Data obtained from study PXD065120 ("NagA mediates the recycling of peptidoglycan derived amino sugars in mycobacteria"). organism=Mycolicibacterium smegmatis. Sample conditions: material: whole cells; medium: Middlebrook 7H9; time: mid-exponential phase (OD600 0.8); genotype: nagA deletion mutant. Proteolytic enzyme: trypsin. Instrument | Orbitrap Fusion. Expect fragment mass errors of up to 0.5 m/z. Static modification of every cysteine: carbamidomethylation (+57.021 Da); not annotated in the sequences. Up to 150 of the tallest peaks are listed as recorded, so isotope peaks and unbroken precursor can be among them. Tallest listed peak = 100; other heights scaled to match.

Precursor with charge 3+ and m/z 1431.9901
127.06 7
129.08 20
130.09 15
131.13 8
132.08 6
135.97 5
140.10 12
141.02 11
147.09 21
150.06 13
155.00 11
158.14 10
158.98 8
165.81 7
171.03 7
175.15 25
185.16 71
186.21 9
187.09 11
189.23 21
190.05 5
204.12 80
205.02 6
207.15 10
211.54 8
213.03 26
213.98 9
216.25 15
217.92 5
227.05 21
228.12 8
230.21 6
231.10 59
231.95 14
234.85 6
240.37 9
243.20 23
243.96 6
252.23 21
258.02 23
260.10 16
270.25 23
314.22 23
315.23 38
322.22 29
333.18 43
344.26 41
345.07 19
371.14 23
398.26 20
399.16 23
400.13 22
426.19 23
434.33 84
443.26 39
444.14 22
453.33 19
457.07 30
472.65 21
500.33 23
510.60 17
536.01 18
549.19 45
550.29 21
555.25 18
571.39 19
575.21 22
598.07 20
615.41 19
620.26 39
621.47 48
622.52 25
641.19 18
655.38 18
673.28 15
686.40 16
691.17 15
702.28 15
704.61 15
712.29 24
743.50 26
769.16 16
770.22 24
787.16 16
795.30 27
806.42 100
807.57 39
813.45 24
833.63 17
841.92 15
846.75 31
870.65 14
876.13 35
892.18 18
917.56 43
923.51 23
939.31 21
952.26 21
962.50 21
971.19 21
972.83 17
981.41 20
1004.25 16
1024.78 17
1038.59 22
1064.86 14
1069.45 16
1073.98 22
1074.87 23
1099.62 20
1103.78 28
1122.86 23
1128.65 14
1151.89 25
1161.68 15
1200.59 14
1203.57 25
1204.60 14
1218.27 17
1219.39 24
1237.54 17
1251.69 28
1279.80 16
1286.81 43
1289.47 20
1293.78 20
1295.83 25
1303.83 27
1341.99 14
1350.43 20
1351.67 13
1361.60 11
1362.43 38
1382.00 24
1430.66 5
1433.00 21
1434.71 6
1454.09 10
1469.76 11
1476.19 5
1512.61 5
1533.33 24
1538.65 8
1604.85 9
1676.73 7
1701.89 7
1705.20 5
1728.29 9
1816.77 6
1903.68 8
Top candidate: LVTEIEGAWKPDQYSNQMGPESHYETTGPEIWADTEGK
Posterior probability: 90%
Chemical formula: C189H277N47O66S
Calculated monoisotopic mass: 4292.9484 Da
Share of listed intensity explained: 24%
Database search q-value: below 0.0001
Neutral mass: 4292.948 Da
Order not fixed by the main ion series: L1-T3, I5-A8, W9-G19, P20-S22, H23-I31
Peaks accounted for: 129.08 y1-H2O | 135.97 immonium Y | 147.09 y1 | 185.16 a2 | 187.09 y2-NH3 | 204.12 y2 | 217.92 y4++ | 314.22 b3 | 333.18 y3 | 434.33 y4 | 443.26 b4 | 549.19 y5 | 550.29 y5 M+1 | 620.26 y6 | 806.42 y7 | 807.57 y7 M+1 | 813.45 b8 | 917.56 y16++ | 1073.98 y19++ | 1816.77 y16-NH3